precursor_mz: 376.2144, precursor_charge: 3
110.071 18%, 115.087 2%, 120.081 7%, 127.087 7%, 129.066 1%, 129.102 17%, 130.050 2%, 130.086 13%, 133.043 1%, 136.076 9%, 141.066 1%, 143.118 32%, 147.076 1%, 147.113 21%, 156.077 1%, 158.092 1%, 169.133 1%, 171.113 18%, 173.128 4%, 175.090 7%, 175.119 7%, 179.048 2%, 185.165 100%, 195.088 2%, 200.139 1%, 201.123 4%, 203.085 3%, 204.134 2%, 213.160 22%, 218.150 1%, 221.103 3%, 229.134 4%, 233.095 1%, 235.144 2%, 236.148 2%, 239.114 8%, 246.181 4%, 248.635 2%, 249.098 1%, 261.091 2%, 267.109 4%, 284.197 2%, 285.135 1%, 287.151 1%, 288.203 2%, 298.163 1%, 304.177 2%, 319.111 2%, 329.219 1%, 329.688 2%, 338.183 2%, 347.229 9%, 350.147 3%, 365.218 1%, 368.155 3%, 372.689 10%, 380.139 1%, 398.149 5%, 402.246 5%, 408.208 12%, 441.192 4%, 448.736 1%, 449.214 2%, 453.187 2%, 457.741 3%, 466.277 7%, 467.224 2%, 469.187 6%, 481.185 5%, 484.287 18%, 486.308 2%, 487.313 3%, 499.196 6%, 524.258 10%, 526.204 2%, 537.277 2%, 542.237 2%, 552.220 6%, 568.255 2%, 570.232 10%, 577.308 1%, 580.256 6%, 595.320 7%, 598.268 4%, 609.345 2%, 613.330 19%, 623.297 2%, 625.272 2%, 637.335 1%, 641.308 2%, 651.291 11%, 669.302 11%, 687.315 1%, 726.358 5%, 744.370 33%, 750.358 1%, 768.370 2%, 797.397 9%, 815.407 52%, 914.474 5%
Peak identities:
  147.11 y1
  246.18 y2
  347.23 y3
  484.29 y4
  613.33 y5
  744.37 y6
  372.69 y6++
  815.41 y7
  408.21 y7++
  914.47 y8
  457.74 y8++
  213.16 b2
  129.10 y1-H2O
  130.09 y1-NH3
  329.22 y3-H2O
  466.28 y4-H2O
  595.32 y5-H2O
  298.16 y5-H2O++
  726.36 y6-H2O
  797.40 y7-H2O
  448.74 y8-H2O++
  185.17 a2
  143.12 internal-VA-CO
  171.11 internal-VA
  173.13 internal-TV-CO
  175.09 internal-AM-CO
  201.12 internal-TV
  203.09 internal-AM
  221.10 internal-HT-H2O
  233.10 internal-ME-CO
  239.11 internal-HT
  249.10 internal-EH-H2O
  261.09 internal-ME
  267.11 internal-EH
  284.20 internal-IVA
  338.18 internal-HTV
  350.15 internal-EHT-H2O
  368.16 internal-EHT
  380.14 internal-MEH-H2O
  398.15 internal-MEH
  467.22 internal-EHTV
  469.19 internal-AMEH
  499.20 internal-MEHT
  110.07 imm. H
Top hit: VIVAMEHTVK
Estimated probability: 0.99
Mods: none | Formula: C50H87N13O14S | Monoisotopic mass: 1125.6216 Da | Precursor error: -0.2 ppm | Share of listed intensity explained: 74% | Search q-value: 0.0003 | Residues the ladder does not order: V1-I2

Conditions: The proteins underwent trypsin digestion. Instrument: Orbitrap Exploris 480 (fragmentation by HCD).